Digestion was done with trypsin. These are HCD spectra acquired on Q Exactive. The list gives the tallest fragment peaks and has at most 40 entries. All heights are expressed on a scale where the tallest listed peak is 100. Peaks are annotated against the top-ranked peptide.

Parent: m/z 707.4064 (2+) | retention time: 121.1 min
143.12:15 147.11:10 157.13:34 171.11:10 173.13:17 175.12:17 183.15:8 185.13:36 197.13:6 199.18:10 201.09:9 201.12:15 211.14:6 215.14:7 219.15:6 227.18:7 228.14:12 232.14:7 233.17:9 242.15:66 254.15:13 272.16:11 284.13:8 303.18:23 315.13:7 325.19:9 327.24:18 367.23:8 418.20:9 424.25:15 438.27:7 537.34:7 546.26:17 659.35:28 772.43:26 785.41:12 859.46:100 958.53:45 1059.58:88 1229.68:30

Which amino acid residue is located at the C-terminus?
Residue: arginine (R).

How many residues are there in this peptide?
14 amino acid residues.

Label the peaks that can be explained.
y1 at 175.12, y2 at 232.14, y3 at 303.18, y4 at 418.20, y5 at 546.26, y6 at 659.35, y7 at 772.43, y8 at 859.46, y9 at 958.53, y10 at 1059.58, y12 at 1229.68, b2 at 185.13, b3 at 242.15, b5-H2O at 438.27, b6-H2O at 537.34, a2 at 157.13, internal LG-CO at 143.12, internal LG at 171.11, internal TV-CO at 173.13, internal LT-H2O at 197.13, internal LI-CO at 199.18, internal TV at 201.12, internal LT at 215.14, internal LI at 227.18, internal GLT-H2O at 254.15, internal GLT at 272.16, internal QDA at 315.13

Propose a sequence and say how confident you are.
ALGLTVSLIQDAGR
Match confidence: 99%

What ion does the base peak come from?
Peak at m/z 859.46, assigned y8: the last 8 residues (SLIQDAGR), charge 1+.

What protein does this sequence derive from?
Peptidyl-tRNA hydrolase 2, mitochondrial (Ptrh2, F6S1A7), residues 137 to 150.

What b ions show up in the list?
b2 and b3.

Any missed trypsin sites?
No site was missed.